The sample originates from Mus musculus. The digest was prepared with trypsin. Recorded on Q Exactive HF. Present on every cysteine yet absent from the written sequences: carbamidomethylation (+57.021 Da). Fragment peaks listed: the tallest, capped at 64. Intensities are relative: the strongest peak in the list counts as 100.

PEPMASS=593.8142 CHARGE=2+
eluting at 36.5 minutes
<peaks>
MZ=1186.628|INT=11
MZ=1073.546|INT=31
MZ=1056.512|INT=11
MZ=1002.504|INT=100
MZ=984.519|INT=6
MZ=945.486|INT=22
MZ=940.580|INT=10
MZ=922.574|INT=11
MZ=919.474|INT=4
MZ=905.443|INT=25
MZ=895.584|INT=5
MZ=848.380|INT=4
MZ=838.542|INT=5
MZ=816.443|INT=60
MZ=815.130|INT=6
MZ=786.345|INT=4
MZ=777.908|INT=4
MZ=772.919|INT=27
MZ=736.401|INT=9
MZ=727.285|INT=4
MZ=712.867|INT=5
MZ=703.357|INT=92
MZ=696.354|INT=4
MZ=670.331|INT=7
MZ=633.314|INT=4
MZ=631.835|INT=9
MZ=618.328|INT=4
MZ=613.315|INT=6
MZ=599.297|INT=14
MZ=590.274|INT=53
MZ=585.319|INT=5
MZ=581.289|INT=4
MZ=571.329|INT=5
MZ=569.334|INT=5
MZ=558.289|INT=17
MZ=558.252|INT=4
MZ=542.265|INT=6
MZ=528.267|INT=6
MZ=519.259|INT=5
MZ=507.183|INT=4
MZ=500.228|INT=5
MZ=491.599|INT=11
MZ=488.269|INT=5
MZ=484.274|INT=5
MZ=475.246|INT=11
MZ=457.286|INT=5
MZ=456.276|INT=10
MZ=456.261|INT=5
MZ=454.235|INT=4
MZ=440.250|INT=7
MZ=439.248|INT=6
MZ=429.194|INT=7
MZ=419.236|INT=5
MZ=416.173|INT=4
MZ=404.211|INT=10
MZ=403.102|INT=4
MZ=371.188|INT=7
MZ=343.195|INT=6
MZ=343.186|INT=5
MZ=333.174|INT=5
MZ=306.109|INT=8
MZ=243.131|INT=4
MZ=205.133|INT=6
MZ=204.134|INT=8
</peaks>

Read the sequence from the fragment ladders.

The precursor m/z of 593.8142 at charge 2+ translates to a neutral mass of 1185.614 Da.

Take water plus a proton (19.018) as the start and read the y series from the C-terminus:
y 703.357: +684.339 = an unread stretch
y 816.443: +113.086 = L/I
y 945.486: +129.043 = E
y 1073.546: +128.060 = Q
What is left from the last y ion to MH+: 113.08 = L/I

For the b series, read from the N-terminus and start from a proton (1.007):
b 371.188: +370.181 = an unread stretch
b 484.274: +113.086 = L/I
b 613.315: +129.041 = E
b 670.331: +57.016 = G
Taking water and the last b ion from MH+ leaves 498.28 = an unread stretch

Reading, N- to C-terminus: LQELEG{498.28} (unresolved stretches are given as masses). Leu and Ile weigh the same, so both are written L.

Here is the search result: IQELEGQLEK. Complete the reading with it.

QLEK weighs 498.280, for the gap of 498.28.
The whole peptide comes to 1185.624 Da, against 1185.614 measured.

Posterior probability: 99%
Marked peaks:
ion	m/z
y6	703.357
y7	816.443
y8	945.486
y9	1073.546
b3	371.188
b4	484.274
b5	613.315
b6	670.331
y9-NH3	1056.512
y9-H2O(2+)	528.267
a3	343.195
a4	456.276
a5	585.319
precursor	1186.628
int(ELEG)	429.194